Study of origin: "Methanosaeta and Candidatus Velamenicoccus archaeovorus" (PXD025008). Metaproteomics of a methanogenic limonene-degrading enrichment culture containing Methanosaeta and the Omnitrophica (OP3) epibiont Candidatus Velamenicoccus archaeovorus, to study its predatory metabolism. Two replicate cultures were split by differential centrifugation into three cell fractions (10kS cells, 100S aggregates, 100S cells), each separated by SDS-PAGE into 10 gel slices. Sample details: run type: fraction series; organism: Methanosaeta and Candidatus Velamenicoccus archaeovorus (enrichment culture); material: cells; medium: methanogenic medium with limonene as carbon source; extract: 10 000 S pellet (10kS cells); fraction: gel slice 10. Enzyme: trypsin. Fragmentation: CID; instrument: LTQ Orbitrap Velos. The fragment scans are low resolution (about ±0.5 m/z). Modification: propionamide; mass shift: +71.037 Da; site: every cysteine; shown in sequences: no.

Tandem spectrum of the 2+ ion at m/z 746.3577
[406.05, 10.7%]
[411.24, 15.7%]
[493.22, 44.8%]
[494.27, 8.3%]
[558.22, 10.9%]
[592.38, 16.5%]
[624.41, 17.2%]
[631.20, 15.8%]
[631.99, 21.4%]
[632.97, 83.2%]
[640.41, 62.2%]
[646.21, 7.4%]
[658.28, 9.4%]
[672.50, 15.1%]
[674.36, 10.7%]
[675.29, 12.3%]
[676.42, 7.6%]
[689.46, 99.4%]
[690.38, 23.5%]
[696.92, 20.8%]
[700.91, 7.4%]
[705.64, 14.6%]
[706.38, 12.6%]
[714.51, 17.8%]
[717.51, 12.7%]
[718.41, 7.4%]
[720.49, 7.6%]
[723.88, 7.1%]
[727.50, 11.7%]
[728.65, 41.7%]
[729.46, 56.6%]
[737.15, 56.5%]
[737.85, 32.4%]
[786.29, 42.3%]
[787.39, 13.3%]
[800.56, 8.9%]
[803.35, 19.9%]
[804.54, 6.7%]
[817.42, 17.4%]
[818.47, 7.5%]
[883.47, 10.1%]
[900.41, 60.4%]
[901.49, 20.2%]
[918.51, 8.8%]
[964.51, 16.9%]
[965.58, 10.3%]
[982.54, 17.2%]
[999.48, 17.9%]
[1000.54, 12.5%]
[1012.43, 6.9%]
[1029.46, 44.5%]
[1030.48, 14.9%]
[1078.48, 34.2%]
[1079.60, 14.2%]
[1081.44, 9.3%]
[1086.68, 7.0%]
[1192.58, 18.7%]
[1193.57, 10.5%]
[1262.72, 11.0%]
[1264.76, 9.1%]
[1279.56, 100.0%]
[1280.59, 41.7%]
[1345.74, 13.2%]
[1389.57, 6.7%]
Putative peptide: INWNM[Oxidation]QPVSMQK (almost certain, 99%)
Chemical formula: C64H102N18O19S2
Precursor error: -0.1 ppm
Backbone bonds with an ion: 9 of 11
Stretches of unproven order: I1-N2, M10-Q11
Marked peaks: y4 = 493.22 | y4 isotope = 494.27 | y5 = 592.38 | y10 2+ = 632.97 | b5-NH3 = 658.28 | b5 = 675.29 | y6 = 689.46 | y6 isotope = 690.38 | p-H2O 2+ = 737.15 | b6-NH3 = 786.29 | b6-NH3 isotope = 787.39 | b6 = 803.35 | b6 isotope = 804.54 | y7 = 817.42 | y7 isotope = 818.47 | b7-NH3 = 883.47 | b7 = 900.41 | b7 isotope = 901.49 | y8 = 964.51 | y8 isotope = 965.58 | b8-NH3 = 982.54 | b8 = 999.48 | b8 isotope = 1000.54 | y9 = 1078.48 | y9 isotope = 1079.60 | b9 = 1086.68 | b11 = 1345.74